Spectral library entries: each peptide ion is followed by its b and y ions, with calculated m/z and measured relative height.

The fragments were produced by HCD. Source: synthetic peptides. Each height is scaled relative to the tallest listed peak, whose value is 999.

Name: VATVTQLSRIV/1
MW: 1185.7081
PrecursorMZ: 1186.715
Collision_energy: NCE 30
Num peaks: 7
371.23 127 b4
472.28 112 b5
600.34 235 b6
713.42 288 b7
956.55 844 b9
1069.64 311 b10
1087.65 999 y10

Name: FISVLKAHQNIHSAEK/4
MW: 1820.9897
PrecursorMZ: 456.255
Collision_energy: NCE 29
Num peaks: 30
147.11 149 y1
261.16 122 b2
276.16 32 y2
286.15 30 y5 2+
347.19 23 y3
348.19 15 b3
399.71 16 y7 2+
421.56 29 y11 3+
434.22 125 y4
447.26 262 b4
459.25 186 y12 3+
463.74 47 y8 2+
492.28 96 y13 3+
492.61 42 b13 3+
516.29 14 b14 3+
521.29 999 y14 3+
532.27 118 y9 2+
558.98 81 y15 3+
567.79 192 y10 2+
571.28 129 y5
631.83 264 y11 2+
684.37 40 y6
688.38 557 y12 2+
737.91 74 y13 2+
738.41 50 b13 2+
781.43 108 y14 2+
798.41 83 y7
926.47 31 y8
1063.53 22 y9
1134.57 16 y10

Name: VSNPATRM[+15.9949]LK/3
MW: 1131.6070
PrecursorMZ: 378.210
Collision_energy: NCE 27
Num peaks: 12
147.11 38 y1
187.11 68 b2
260.20 11 y2
368.21 16 y6 2+
407.23 7 y3
416.74 699 y7 2+
473.76 313 y8 2+
517.28 999 y9 2+
563.33 10 y4
664.38 59 y5
735.42 52 y6
832.47 192 y7

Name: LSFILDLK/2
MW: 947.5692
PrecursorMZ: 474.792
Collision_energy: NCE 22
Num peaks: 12
147.11 73 y1
201.12 643 b2
260.20 220 y2
348.19 87 b3
374.73 215 y6 2+
418.25 41 y7 2+
461.28 62 b4
488.31 245 y4
601.39 280 y5
689.39 80 b6
748.46 999 y6
835.49 568 y7

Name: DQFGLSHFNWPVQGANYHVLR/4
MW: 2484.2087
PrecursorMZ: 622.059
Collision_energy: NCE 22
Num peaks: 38
175.12 13 y1
244.09 599 b2
262.67 4 y4 2+
288.20 10 y2
344.20 6 y5 2+
387.27 9 y3
391.16 79 b3
401.22 9 y6 2+
418.56 264 y11 3+
436.74 9 y7 2+
448.18 16 b4
465.25 45 y8 2+
480.59 47 y12 3+
523.74 29 b9 2+
524.33 16 y4
529.28 112 y9 2+
561.27 31 b5
567.63 7 y14 3+
578.81 64 y10 2+
613.31 119 y15 3+
616.78 123 b10 2+
627.34 627 y11 2+
642.32 120 y16 3+
665.30 24 b11 2+
680.02 43 y17 3+
687.39 7 y5
699.03 486 y18 3+
714.84 7 b12 2+
720.38 39 y12 2+
748.05 999 y19 3+
777.40 12 y13 2+
778.87 8 b13 2+
801.44 15 y6
850.94 10 y14 2+
872.47 6 y7
1046.47 39 b9
1057.55 19 y9
1232.55 33 b10

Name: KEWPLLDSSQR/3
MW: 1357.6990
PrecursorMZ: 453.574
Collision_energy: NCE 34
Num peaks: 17
175.12 575 y1
195.61 7 y3 2+
239.12 30 y4 2+
258.14 69 b2
271.14 24 b4 2+
303.18 94 y2
390.21 221 y3
444.22 298 b3
458.25 26 y8 2+
477.24 709 y4
541.28 345 b4
592.27 999 y5
654.36 471 b5
705.35 316 y6
767.45 24 b6
818.44 13 y7
882.47 13 b7

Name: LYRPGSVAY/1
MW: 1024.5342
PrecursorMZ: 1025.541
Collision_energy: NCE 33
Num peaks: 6
277.15 121 b2
433.26 999 b3
593.29 780 y6
749.39 71 y7
773.43 76 b7
844.47 231 b8

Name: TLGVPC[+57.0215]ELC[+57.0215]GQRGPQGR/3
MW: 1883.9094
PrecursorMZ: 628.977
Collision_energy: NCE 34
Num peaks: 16
175.12 76 y1
215.14 169 b2
232.14 15 y2
272.16 235 b3
371.23 12 b4
457.25 11 y4
508.25 11 y9 2+
514.27 33 y5
564.79 51 y10 2+
629.31 249 y11 2+
709.32 107 y12 2+
757.85 999 y13 2+
807.39 25 y14 2+
827.40 16 b15 2+
835.90 402 y15 2+
892.44 16 y16 2+

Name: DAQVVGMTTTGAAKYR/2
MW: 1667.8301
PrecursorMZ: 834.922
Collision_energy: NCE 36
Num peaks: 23
175.12 73 y1
187.07 252 b2
315.13 826 b3
338.18 45 y2
414.20 334 b4
466.28 34 y3
484.76 21 y9 2+
513.27 29 b5
537.31 48 y4
550.28 6 y10 2+
570.29 51 b6
578.79 26 y11 2+
608.35 24 y5
628.33 30 y12 2+
665.37 104 y6
701.33 6 b7
766.42 121 y7
867.47 184 y8
968.52 332 y9
1099.56 184 y10
1156.58 999 y11
1255.65 592 y12
1354.71 132 y13